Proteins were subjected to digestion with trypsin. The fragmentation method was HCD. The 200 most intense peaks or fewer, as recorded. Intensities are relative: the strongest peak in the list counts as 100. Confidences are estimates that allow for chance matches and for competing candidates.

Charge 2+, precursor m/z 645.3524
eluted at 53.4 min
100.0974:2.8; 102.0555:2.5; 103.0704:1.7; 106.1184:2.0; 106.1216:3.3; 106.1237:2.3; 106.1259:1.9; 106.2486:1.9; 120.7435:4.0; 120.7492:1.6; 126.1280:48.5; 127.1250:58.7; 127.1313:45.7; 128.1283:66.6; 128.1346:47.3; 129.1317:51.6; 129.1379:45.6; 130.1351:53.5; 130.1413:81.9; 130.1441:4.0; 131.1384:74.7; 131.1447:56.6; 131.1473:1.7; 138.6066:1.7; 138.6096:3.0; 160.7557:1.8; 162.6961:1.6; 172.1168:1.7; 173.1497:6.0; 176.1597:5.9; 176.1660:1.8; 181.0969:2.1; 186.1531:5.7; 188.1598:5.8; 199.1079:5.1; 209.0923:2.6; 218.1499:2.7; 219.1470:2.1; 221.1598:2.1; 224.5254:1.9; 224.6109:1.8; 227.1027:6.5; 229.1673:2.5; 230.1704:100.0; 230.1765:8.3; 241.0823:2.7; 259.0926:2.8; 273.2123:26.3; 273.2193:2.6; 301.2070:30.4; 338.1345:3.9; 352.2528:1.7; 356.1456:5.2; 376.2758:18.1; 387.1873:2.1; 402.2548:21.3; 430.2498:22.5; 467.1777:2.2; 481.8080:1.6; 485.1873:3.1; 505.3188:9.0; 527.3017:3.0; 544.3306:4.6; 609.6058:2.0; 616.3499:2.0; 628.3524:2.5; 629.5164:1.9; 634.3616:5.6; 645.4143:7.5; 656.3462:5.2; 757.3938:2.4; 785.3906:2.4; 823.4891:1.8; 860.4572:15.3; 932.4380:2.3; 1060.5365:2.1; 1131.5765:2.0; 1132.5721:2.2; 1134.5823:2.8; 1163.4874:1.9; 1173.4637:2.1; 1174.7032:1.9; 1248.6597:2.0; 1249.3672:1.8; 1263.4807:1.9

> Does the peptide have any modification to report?
Yes - a TMT 6/10/11-plex tag on the N-terminus and a TMT 6/10/11-plex tag on K7.

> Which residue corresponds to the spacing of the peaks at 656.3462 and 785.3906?
The residue mass of glutamate (E) is 129.0426, which matches the gap of 129.0444.

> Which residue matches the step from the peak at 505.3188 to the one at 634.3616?
Observed 129.0428, residue mass 129.0426, matched to glutamate (E).

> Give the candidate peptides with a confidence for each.
[TMT6plex]-AEPEEEK[TMT6plex] - near certain

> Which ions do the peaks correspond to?
immonium E (102.0555); reporter (126.1280); reporter (127.1250); reporter (127.1313); reporter (128.1283); reporter (128.1346); reporter (129.1317); reporter (129.1379); reporter (130.1351); reporter (130.1413); reporter (130.1441); reporter (131.1384); reporter (131.1447); reporter (131.1473); whole tag (230.1704); a1 (273.2123); b1 (301.2070); int(EPE-H2O) (338.1345); int(EPE) (356.1456); y1 (376.2758); a2 (402.2548); b2 (430.2498); int(EPEE) (485.1873); y2 (505.3188); b3 (527.3017); y3-H2O (616.3499); a4 (628.3524); y3 (634.3616); b4 (656.3462); a5 (757.3938); b5 (785.3906); y5 (860.4572)

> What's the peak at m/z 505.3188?
The peak at m/z 505.3188 is y2: the last 2 residues (EK), charge 1+.

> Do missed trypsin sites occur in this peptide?
The peptide contains none.

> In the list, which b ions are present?
b1, b2, b3, b4 and b5.